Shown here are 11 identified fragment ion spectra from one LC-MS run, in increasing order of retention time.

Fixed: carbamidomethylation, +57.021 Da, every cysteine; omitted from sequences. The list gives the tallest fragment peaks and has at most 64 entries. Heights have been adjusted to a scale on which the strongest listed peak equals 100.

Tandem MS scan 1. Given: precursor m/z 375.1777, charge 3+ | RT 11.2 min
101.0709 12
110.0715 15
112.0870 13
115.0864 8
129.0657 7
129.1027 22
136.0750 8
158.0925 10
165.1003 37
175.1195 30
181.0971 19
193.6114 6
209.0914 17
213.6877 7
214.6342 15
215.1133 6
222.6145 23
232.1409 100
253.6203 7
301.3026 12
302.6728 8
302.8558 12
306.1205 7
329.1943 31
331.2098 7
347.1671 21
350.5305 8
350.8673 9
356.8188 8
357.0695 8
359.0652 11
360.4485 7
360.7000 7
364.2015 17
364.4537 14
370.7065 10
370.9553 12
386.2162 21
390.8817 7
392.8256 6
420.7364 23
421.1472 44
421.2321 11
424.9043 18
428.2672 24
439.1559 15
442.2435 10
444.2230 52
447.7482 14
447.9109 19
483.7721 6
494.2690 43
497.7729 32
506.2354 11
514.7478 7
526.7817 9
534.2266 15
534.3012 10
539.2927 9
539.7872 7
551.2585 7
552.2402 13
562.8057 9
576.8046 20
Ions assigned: 101.0709 (imm. Q), 110.0715 (imm. H), 112.0870 (imm. R-NH3), 158.0925 (y1-NH3+), 175.1195 (y1+), 215.1133 (y2-NH3+), 222.6145 (y4++), 232.1409 (y2+), 306.1205 (b3-H2O+), 347.1671 (y3+), 421.1472 (b4-H2O+), 439.1559 (b4+), 444.2230 (y4+), 534.2266 (b5-H2O+), 552.2402 (b5+)
Leading candidate: EGHDLQPDGR (confidence 99%)

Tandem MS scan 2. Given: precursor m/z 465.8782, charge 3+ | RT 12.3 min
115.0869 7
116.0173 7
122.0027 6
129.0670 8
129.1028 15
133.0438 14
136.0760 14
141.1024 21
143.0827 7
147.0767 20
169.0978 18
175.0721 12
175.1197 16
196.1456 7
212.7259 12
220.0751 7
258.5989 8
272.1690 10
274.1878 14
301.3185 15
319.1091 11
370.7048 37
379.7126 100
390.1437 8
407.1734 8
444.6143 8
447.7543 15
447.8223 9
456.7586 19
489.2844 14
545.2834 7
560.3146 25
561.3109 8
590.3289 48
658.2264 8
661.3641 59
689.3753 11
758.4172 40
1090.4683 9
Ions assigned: 133.0438 (a1+), 175.1197 (y1+), 220.0751 (a2+), 319.1091 (b3+), 390.1437 (b4+), 560.3146 (y5+), 661.3641 (y6+)
Leading candidate: CSAACGQTGVQTR (confidence 90%)

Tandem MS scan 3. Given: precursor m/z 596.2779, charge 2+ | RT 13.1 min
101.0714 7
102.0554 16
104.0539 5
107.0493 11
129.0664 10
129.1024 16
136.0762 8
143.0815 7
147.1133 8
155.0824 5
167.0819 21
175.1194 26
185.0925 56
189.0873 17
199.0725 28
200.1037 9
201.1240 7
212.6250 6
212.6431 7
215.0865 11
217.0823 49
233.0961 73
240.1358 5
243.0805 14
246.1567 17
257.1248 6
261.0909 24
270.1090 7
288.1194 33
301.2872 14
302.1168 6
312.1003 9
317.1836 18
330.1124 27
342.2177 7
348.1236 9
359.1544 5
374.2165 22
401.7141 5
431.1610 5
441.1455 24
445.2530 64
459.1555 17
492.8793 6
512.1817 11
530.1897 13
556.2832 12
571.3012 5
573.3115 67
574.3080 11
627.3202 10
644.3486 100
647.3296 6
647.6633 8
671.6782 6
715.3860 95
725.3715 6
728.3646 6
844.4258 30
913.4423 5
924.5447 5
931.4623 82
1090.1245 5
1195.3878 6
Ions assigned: 101.0714 (imm. Q), 102.0554 (a1+), 104.0539 (imm. M), 143.0815 (int. AA), 175.1194 (y1+), 189.0873 (int. SE-CO), 199.0725 (int. SE-H2O), 200.1037 (int. AQ), 217.0823 (int. SE), 233.0961 (a2+), 243.0805 (b2-H2O+), 246.1567 (y2+), 261.0909 (b2+), 270.1090 (int. SEA-H2O), 288.1194 (int. SEA), 330.1124 (b3-H2O+), 348.1236 (b3+), 359.1544 (int. SEAA), 374.2165 (y3+), 445.2530 (y4+), 459.1555 (b4-H2O+), 530.1897 (b5-H2O+), 556.2832 (y5-NH3+), 573.3115 (y5+), 627.3202 (y6-NH3+), 644.3486 (y6+), 715.3860 (y7+), 844.4258 (y8+), 913.4423 (y9-H2O+), 931.4623 (y9+)
Leading candidate: EMSEAAQAQAR (confidence 99%)

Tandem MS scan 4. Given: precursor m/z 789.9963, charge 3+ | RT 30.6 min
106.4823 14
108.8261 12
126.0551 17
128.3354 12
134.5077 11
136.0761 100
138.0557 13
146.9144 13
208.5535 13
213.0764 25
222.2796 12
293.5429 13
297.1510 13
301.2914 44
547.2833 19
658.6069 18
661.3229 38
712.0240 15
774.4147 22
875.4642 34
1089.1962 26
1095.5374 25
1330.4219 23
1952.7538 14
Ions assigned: 136.0761 (imm. Y), 547.2833 (y4+), 661.3229 (y5+), 774.4147 (y6+), 875.4642 (y7+), 1095.5374 (y9+), 1330.4219 (b11+)
Leading candidate: SGSYHCECYEGYTLNEDRK (confidence 90%)

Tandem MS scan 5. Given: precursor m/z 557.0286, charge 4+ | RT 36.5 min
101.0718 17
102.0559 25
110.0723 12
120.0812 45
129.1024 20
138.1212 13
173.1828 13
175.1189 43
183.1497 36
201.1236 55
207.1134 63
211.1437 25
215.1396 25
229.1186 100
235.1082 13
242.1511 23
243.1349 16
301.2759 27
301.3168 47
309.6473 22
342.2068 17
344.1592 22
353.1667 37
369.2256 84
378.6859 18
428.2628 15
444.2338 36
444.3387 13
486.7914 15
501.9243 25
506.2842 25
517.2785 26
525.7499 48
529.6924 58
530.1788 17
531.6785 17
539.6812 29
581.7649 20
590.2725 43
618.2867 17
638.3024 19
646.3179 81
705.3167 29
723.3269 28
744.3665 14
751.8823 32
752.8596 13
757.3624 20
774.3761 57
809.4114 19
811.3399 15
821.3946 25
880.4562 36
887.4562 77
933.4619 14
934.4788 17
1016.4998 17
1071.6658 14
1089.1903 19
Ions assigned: 101.0718 (imm. Q), 102.0559 (imm. E), 110.0723 (imm. H), 175.1189 (y1+), 309.6473 (b5-H2O++), 353.1667 (b6-H2O++), 369.2256 (y3+), 506.2842 (y4+), 525.7499 (y9++), 581.7649 (y10-NH3++), 590.2725 (y10++), 618.2867 (b5-H2O+), 638.3024 (y11-NH3++), 705.3167 (b6-H2O+), 723.3269 (b6+), 751.8823 (y13++), 821.3946 (y7+), 933.4619 (b8+)
Leading candidate: KDYQTSPLLETQAEDHPPR (confidence 90%)

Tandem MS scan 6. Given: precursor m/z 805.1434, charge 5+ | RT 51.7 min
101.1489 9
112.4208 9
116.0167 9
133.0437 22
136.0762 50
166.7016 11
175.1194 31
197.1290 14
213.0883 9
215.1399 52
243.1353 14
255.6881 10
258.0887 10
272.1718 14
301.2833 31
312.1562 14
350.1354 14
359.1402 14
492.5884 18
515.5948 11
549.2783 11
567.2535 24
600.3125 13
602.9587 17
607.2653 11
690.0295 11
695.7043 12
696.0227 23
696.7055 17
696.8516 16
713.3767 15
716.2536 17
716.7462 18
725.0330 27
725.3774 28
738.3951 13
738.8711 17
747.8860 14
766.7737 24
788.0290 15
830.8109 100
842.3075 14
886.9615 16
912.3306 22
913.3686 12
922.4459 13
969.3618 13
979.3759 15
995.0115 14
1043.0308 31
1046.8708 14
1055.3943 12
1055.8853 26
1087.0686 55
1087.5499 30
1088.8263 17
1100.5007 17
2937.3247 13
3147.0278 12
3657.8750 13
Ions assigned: 133.0437 (a1+), 136.0762 (imm. Y), 175.1194 (y1+), 258.0887 (b2+), 359.1402 (b3+), 567.2535 (y5+), 600.3125 (b5+), 696.8516 (b12++), 716.2536 (y11++), 738.8711 (b13-NH3++), 766.7737 (y12++), 788.0290 (b21+++), 830.8109 (y14++), 842.3075 (y7+), 912.3306 (y15++), 969.3618 (y16++), 979.3759 (y8+), 1046.8708 (y18-NH3++), 1055.3943 (y18++)
Leading candidate: CPTLKPPQHGYLTCTSAGDNYGATCEYHCDGGYDR (confidence 90%)

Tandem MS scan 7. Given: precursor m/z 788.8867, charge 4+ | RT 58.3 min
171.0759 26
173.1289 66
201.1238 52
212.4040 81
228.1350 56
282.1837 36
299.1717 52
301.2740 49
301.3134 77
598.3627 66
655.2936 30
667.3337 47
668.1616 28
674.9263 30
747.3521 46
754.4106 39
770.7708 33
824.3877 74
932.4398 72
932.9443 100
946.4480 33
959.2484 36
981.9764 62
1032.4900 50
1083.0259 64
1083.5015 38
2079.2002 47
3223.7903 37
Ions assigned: 173.1289 (a2+), 201.1238 (b2+), 228.1350 (int. VQ), 282.1837 (b3-H2O+), 299.1717 (int. VQA), 598.3627 (b6+), 667.3337 (y11++), 747.3521 (y12++), 824.3877 (y7+), 932.4398 (y15++), 932.9443 (y15++ isotope), 981.9764 (y16++), 1032.4900 (y17++), 1083.0259 (y18++)
Leading candidate: VTVQAVTCETTVEQLCPFHKPASHCPR (confidence 90%)

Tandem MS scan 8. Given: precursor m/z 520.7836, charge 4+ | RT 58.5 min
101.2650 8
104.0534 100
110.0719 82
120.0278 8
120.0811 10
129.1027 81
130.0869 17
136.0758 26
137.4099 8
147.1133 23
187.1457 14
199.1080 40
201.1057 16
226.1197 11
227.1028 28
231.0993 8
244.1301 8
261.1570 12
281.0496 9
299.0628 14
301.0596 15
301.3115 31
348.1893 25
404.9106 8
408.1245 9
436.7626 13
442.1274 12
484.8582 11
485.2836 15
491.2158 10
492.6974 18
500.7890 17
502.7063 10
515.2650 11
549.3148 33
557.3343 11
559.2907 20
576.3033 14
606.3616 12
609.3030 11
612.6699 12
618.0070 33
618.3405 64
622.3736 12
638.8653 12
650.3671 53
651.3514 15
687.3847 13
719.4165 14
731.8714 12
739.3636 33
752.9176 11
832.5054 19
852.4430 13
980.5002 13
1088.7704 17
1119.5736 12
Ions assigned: 104.0534 (imm. M), 110.0719 (imm. H), 129.1027 (y1-H2O+), 130.0869 (y1-NH3+), 136.0758 (imm. Y), 147.1133 (y1+), 199.1080 (int. PT), 201.1057 (a2+), 244.1301 (y2-NH3+), 261.1570 (y2+), 348.1893 (y3+), 559.2907 (y9++), 576.3033 (y5+), 618.0070 (y16+++), 618.3405 (y16+++ isotope), 622.3736 (int. PRVPTA), 650.3671 (y17+++), 651.3514 (y11++), 739.3636 (y6+), 752.9176 (b13++), 852.4430 (y7+), 980.5002 (y8+)
Leading candidate: MPPRVPTAIHQLYLDSNK (confidence 99%)

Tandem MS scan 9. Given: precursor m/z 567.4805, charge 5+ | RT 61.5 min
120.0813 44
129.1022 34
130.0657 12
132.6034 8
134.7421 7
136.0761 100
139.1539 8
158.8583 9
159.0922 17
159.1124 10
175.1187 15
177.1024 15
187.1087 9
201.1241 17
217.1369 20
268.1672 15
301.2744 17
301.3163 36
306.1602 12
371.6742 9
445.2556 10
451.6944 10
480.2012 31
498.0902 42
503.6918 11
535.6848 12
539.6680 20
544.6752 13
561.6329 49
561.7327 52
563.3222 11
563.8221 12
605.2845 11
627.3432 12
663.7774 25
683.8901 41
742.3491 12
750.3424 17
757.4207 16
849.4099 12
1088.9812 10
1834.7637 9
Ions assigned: 120.0813 (imm. F), 136.0761 (imm. Y), 175.1187 (y1+), 201.1241 (int. LS), 217.1369 (a2+), 371.6742 (y7++), 445.2556 (y5+), 451.6944 (y8++), 480.2012 (y9++), 561.7327 (y10++), 563.8221 (b11-H2O++), 605.2845 (y6+), 663.7774 (y12++), 742.3491 (y7+)
Leading candidate: MIKLTTGKEAALSYGFYGCHCGVGGR (confidence 90%)

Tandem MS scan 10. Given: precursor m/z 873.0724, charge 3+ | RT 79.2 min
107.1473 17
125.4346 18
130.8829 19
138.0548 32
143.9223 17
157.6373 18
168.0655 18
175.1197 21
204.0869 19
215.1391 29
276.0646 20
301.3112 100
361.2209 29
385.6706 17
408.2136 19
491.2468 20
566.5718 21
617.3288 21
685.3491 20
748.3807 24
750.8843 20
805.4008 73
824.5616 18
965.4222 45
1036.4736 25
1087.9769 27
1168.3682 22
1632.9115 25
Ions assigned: 175.1197 (y1+), 215.1391 (a2+), 361.2209 (y3+), 491.2468 (b4+), 617.3288 (y5+), 748.3807 (y6+), 805.4008 (y7+), 965.4222 (y8+), 1036.4736 (y9+)
Leading candidate: EITFLKNTVMECDACGMQQSVR (confidence 90%)

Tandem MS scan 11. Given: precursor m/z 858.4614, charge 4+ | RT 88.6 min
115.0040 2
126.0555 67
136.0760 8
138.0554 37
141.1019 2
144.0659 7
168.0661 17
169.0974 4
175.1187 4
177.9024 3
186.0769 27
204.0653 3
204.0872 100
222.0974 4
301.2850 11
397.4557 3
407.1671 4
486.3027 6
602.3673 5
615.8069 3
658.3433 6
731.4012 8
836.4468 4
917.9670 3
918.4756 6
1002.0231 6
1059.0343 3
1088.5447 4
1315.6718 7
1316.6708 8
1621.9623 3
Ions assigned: 136.0760 (imm. Y), 175.1187 (y1+), 602.3673 (y5+), 658.3433 (y12++), 731.4012 (y6+), 836.4468 (b15++), 917.9670 (b16++), 918.4756 (b8+), 1002.0231 (b18++), 1315.6718 (y12+), 1316.6708 (y12+ isotope)
Leading candidate: VRVNSAYQDKVSLPNYPAIPSDATLEVQSLR (confidence 90%)

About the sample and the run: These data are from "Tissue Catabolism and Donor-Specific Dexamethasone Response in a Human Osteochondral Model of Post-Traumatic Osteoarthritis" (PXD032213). Organism of origin: Homo sapiens. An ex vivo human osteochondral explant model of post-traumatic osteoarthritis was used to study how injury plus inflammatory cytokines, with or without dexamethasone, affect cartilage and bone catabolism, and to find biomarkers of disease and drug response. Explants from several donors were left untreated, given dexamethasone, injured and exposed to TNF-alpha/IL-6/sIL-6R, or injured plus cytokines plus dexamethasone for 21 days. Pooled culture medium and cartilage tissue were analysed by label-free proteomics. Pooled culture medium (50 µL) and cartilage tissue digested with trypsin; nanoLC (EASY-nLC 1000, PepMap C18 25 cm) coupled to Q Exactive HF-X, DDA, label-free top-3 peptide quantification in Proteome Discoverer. Conditions of this sample: material: articular cartilage; clinical group: normal (Collins grade 0-1); treatment: no treatment; time: 21 days culture; medium: low-glucose phenol red-free DMEM. The protein sample was treated with trypsin for digestion. Spectra from Q Exactive HF-X, fragmentation method HCD.